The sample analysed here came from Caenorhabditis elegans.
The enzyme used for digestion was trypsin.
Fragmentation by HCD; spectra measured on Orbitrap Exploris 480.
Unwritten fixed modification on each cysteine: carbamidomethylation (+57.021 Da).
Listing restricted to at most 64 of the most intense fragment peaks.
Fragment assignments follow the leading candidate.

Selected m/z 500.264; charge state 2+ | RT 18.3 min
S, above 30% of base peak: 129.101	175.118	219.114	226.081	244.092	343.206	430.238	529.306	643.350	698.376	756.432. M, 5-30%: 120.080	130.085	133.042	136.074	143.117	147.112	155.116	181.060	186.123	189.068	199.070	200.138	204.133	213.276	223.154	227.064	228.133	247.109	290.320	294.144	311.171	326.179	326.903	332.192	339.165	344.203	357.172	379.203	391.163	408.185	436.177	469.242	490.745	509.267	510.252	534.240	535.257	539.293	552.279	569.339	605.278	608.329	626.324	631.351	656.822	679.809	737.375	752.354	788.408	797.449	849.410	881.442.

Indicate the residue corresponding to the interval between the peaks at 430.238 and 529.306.
The distance between the peaks is 99.068, which fits the residue mass of valine (V), 99.068.

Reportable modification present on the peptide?
None to report.

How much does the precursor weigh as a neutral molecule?
Computed: 998.513 Da. Method: (m/z − 1.00728) × 2.

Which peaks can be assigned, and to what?
175.118 is y(1) +R, 343.206 is y(3) +PA, 430.238 is y(4) +S, 529.306 is y(5) +V, 643.350 is y(6) +N, 756.432 is y(7) +L, 244.092 is b(2) +EN, 357.172 is b(3) +L, 326.179 is y(3)-NH3, 626.324 is y(6)-NH3, 226.081 is b(2)-H2O, 227.064 is b(2)-NH3, 339.165 is b(3)-H2O, 552.279 is b(5)-H2O, 200.138 is internal-NL-CO, 228.133 is internal-NL

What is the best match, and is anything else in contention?
ENLNVSPAR - 99%

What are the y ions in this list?
y1, y3, y4, y5, y6 and y7.

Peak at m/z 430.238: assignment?
The ion observed at m/z 430.238 is y(4). It represents the last 4 residues (SPAR), charge 1+.